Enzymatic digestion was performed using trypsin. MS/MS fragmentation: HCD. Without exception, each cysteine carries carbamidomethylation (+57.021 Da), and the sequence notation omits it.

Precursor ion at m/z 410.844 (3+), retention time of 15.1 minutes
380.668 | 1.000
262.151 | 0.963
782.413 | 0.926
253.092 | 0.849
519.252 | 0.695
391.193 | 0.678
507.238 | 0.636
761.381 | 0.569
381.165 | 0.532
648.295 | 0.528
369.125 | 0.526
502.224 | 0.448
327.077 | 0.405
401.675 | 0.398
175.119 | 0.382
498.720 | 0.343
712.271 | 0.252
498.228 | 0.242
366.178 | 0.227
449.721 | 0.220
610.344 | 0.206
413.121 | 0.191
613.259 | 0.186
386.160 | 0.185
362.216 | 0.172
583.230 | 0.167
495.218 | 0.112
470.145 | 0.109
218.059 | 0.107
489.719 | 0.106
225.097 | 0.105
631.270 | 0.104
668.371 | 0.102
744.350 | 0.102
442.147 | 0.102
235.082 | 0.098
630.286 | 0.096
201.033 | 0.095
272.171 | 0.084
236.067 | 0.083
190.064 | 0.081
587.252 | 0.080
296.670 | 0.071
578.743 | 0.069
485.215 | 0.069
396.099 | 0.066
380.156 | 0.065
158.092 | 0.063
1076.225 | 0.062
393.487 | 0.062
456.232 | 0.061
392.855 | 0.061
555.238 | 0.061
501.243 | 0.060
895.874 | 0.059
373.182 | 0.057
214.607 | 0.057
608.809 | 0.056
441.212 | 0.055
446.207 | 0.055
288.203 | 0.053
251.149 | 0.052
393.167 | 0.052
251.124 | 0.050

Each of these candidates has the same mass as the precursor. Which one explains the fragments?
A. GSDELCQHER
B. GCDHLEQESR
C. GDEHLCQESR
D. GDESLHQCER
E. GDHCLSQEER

Answer: B, GCDHLEQESR.

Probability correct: 99%
Fragment annotation: 158.092 -> y1-NH3, 175.119 -> y1, 190.064 -> a2, 218.059 -> b2, 225.097 -> internal-DH-CO, 251.124 -> y4-H2O 2+, 251.149 -> internal-HL, 253.092 -> internal-DH, 262.151 -> y2, 366.178 -> internal-DHL, 373.182 -> y3-H2O, 391.193 -> y3, 413.121 -> internal-CDH, 441.212 -> y7-NH3 2+, 442.147 -> a4, 449.721 -> y7 2+, 470.145 -> b4, 495.218 -> internal-DHLE, 498.228 -> y8-H2O 2+, 498.720 -> y8-NH3 2+, 501.243 -> y4-H2O, 502.224 -> y4-NH3, 507.238 -> y8 2+, 519.252 -> y4, 555.238 -> a5, 578.743 -> y9-NH3 2+, 583.230 -> b5, 587.252 -> y9 2+, 630.286 -> y5-H2O, 631.270 -> y5-NH3, 648.295 -> y5, 712.271 -> b6, 744.350 -> y6-NH3, 761.381 -> y6